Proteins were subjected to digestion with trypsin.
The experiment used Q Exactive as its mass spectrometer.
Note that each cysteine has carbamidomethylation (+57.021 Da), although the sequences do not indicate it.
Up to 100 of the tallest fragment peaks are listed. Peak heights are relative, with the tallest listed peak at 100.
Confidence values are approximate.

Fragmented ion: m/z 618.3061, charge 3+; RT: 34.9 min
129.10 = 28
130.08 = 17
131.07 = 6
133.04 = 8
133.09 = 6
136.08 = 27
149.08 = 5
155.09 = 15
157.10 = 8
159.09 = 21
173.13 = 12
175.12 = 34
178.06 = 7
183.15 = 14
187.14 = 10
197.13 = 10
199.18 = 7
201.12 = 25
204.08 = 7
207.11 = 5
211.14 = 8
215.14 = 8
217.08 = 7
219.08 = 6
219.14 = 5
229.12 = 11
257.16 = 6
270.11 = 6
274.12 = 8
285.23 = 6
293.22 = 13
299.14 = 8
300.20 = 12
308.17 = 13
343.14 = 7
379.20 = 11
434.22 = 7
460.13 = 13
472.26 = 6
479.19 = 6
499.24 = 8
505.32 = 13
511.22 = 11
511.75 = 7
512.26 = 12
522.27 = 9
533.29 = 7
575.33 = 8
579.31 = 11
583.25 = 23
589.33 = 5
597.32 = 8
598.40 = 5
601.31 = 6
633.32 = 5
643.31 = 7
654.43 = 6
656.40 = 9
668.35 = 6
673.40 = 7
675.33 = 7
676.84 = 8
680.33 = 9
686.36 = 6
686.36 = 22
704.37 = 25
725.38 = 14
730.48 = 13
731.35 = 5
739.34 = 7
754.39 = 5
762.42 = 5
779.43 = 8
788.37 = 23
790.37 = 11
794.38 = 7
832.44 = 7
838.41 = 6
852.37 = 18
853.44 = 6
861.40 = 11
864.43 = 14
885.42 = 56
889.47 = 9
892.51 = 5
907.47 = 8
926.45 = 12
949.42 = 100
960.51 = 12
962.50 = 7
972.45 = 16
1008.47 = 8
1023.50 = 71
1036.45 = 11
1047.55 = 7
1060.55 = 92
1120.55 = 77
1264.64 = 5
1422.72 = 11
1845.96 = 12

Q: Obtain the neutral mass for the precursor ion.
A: First m/z − 1.00728, then × 3: 1851.896 Da.

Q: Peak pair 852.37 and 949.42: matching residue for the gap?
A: Spacing 97.05 -> proline (P), residue mass 97.05.

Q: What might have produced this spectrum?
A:
  GHLPPTTISPGDM[+15.9949]VCVR (confidence 99%)

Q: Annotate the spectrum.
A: 133.04 = Imm-C(cam), 175.12 = y1, 257.16 = y2-17, 308.17 = b3, 434.22 = y3, 533.29 = y4, 680.33 = y5, 686.36 = b7-18, 704.37 = b7, 731.35 = y6-64, 788.37 = y7-64, 790.37 = b15(2+), 852.37 = y7, 885.42 = y8-64, 949.42 = y8, 972.45 = y9-64, 1036.45 = y9

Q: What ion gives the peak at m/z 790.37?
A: What appears at m/z 790.37 is b15(2+), namely the first 15 residues (GHLPPTTISPGDMVC), charge 2+.